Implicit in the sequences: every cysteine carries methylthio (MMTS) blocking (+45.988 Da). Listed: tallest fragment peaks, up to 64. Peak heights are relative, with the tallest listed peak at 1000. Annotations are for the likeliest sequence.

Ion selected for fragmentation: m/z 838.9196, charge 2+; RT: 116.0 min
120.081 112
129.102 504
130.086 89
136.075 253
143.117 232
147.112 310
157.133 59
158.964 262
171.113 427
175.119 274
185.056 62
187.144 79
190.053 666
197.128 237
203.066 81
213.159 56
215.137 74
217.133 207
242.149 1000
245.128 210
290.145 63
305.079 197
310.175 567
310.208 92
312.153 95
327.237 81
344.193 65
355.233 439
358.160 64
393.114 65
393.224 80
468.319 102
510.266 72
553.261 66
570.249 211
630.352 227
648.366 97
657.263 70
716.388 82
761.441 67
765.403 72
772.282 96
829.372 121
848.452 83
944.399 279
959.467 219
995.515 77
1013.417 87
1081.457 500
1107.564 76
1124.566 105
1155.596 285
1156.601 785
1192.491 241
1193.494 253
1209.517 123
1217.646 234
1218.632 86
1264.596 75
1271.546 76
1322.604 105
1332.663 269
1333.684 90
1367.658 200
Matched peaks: 147.112 is y1 +K | 310.175 is y2 +Y | 553.261 is y4 +QD | 829.372 is y6 +FE | 944.399 is y7 +D | 1081.457 is y8 +H | 1209.517 is y9 +Q | 1322.604 is y10 +L | 171.113 is b2 +GL | 242.149 is b3 +A | 355.233 is b4 +L | 468.319 is b5 +L | 848.452 is b8 +QHD | 1124.566 is b10 +FE | 1367.658 is b12 +QD | 129.102 is y1-H2O | 130.086 is y1-NH3 | 1192.491 is y9-NH3 | 143.117 is a2 | 327.237 is a4 | 120.081 is imm F | 136.075 is imm Y | 1193.494 is y9-NH3 M+1
Match: GLALLQHDFEQDYK
Confidence: confident
Modifications: none
Molecular formula: C76H113N19O24
Calculated monoisotopic mass: 1675.8206 Da
Precursor mass error: +2.4 ppm
Explained intensity: 49%
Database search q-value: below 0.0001
Protein match: Alpha-1,2-mannosyltransferase MNN5 (MNN5, P46982)
Protein's organism: Saccharomyces cerevisiae

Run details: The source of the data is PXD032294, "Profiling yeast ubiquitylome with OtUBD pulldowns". Species sampled: Saccharomyces cerevisiae. Proteolysis was carried out with trypsin. Analysis was carried out on Q Exactive.